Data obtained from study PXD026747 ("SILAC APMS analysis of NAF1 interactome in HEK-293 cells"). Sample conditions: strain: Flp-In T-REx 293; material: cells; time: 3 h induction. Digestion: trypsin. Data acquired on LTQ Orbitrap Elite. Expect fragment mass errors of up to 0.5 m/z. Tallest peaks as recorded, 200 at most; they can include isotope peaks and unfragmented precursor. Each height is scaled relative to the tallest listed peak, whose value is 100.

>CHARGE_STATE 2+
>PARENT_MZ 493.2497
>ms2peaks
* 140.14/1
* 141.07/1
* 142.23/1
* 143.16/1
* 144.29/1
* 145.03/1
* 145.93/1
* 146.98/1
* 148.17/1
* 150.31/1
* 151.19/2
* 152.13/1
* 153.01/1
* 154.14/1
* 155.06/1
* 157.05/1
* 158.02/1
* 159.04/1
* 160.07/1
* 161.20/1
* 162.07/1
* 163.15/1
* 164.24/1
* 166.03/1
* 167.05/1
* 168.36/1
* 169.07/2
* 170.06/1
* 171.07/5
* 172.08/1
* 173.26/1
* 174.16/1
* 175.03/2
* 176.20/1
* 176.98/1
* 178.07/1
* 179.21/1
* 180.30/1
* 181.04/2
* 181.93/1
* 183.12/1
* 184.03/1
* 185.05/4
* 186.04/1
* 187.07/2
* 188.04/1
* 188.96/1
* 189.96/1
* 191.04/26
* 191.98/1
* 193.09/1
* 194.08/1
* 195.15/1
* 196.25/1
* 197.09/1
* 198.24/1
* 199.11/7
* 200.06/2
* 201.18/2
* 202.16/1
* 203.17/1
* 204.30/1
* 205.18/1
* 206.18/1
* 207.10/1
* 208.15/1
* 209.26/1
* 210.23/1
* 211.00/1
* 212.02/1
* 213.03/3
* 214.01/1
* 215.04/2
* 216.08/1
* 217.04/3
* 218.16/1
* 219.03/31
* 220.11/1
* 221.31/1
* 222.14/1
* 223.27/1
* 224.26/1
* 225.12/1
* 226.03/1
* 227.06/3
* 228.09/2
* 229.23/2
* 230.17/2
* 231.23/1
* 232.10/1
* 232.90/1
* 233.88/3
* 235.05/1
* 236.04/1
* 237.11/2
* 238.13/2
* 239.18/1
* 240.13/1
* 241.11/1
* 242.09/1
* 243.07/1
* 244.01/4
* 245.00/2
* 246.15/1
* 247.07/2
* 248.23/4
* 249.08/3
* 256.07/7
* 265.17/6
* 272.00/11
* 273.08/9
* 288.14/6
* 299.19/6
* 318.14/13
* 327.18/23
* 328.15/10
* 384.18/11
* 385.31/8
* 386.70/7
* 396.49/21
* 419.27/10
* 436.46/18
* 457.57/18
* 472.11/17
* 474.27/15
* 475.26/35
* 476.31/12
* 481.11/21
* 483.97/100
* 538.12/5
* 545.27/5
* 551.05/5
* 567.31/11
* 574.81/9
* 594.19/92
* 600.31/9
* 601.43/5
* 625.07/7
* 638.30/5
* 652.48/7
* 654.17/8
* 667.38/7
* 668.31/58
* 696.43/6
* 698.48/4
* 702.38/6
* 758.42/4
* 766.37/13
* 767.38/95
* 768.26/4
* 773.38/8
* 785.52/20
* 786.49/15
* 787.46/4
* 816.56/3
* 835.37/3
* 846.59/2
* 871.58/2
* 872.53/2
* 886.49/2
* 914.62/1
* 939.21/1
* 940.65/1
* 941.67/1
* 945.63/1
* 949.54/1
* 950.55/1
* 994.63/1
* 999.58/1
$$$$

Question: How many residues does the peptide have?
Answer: 8 residues.

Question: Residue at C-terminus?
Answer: Lysine (K)

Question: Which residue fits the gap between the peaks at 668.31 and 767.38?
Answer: With a residue mass of 99.07, valine (V) matches the gap of 99.07.

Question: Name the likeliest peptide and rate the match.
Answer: AFVTDWDK(+4.03), very strong, 98%

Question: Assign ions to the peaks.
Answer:
- a2, 191.04
- b2-H2O, 201.18
- b2, 219.03
- y2-H2O, 248.23
- b3, 318.14
- y6²⁺, 384.18
- b4, 419.27
- prec-H2O²⁺, 483.97
- y4, 567.31
- y5, 668.31
- b6-H2O, 702.38
- y6, 767.38
- y6 M+1, 768.26
- b7, 835.37

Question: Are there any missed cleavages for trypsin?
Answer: None were missed.

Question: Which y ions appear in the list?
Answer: y4, y5 and y6.

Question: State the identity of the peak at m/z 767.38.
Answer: The peak at m/z 767.38 belongs to y6, i.e. the last 6 residues (VTDWDK), charge 1+.

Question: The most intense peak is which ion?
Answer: That peak, m/z 483.97, is prec-H2O²⁺: the whole peptide after loss of water.